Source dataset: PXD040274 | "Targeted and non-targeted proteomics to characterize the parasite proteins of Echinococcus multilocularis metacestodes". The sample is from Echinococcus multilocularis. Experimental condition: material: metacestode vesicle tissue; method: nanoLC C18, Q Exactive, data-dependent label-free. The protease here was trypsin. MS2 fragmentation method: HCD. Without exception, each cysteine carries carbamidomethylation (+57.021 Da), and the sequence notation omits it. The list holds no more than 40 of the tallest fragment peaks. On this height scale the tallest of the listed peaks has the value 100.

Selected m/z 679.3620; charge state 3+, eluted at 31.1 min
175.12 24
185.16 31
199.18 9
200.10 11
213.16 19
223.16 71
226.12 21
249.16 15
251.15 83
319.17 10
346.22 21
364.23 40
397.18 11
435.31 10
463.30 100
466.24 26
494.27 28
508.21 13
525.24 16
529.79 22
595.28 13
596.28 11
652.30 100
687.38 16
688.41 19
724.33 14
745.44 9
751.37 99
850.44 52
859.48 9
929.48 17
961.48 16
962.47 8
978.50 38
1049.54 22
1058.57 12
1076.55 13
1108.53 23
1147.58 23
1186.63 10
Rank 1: HLIVPQGNQAQVVGEFSGR (0.99)
Modified residues: none
Molecular formula: C89H142N28O27
Monoisotopic mass: 2035.0599 Da
Precursor mass error: +2.1 ppm
Intensity explained: 86%
Cleavages seen: 15 of 18
Observed mass: 2035.064 Da
Order not fixed by the main ion series: H1-L2, P5-Q6, S17-G18
Annotated peaks:
175.12 → y1
185.16 → int IV-28
200.10 → int QA
213.16 → int IV
223.16 → a2
226.12 → int PQ
251.15 → b2
319.17 → y3
346.22 → b3-18
364.23 → b3
397.18 → int PQGN
435.31 → a4
463.30 → b4
466.24 → y4
494.27 → b9^2+
525.24 → int PQGNQ
529.79 → b10^2+
595.28 → y5
596.28 → int PQGNQA
652.30 → y6
688.41 → b6
745.44 → b7
751.37 → y7
850.44 → y8
859.48 → b8
961.48 → y9-17
978.50 → y9
1049.54 → y10
1058.57 → b10
1186.63 → b11